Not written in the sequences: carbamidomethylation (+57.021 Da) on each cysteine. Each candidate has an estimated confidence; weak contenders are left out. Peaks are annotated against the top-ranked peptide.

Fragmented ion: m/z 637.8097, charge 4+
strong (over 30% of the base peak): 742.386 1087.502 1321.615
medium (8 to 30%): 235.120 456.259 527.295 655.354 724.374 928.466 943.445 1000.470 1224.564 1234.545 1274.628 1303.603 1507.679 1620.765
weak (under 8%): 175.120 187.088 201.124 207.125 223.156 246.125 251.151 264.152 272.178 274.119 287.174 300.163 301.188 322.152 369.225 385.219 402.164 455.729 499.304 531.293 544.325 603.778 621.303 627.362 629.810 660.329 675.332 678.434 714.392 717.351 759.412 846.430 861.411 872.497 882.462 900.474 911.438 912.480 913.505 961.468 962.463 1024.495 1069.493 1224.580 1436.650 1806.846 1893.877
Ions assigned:
- y1 +R, 175.12
- y4 +ENI, 531.29
- y5 +E, 660.33
- y6 +G, 717.35
- y8 +PE, 943.45
- y9 +G, 1000.47
- y10 +S, 1087.50
- y11 +H, 1224.56
- y12 +P, 1321.62
- y13 +D, 1436.65
- y14 +A, 1507.68
- y15 +L, 1620.77
- y16 +W, 1806.85
- y17 +S, 1893.88
- b3 +RID, 385.22
- b4 +A, 456.26
- b5 +A, 527.30
- b5++, 264.15
- b6 +Q, 655.35
- b7 +S, 742.39
- b8 +W, 928.47
- y10-H2O, 1069.49
- y11-H2O++, 603.78
- y12-H2O, 1303.60
- b7-H2O, 724.37
- b8-NH3, 911.44
- b8-H2O++, 455.73
- a5, 499.30
- a6, 627.36
- a7, 714.39
- a8, 900.47
- internal-PH-CO, 207.13
- internal-PH, 235.12
- internal-SW-CO, 246.13
- internal-SW, 274.12
- internal-PHS, 322.15
ID: RIDAAQSWLADPHSGPEGEENIR (prob. 0.99)
PTMs: none
Chemical formula: C108H166N34O38
Monoisotopic mass: 2547.2102 Da
Mass error: -0.2 ppm
Intensity explained: 82%
Bonds covered: 17 of 22
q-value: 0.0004
Protein match: Vinculin (vclb, A0A0S2I7K2)
Neutral mass: 2547.210 Da
Order taken from the database: R1-D3, P16-E17, E20-I22

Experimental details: Taxonomy: Danio rerio. Experimental condition: material: regenerating mandible tissue. Enzyme: trypsin. Which instrument? Q Exactive HF. Where isotope peaks gave a fragment's charge, it was converted to its singly charged m/z.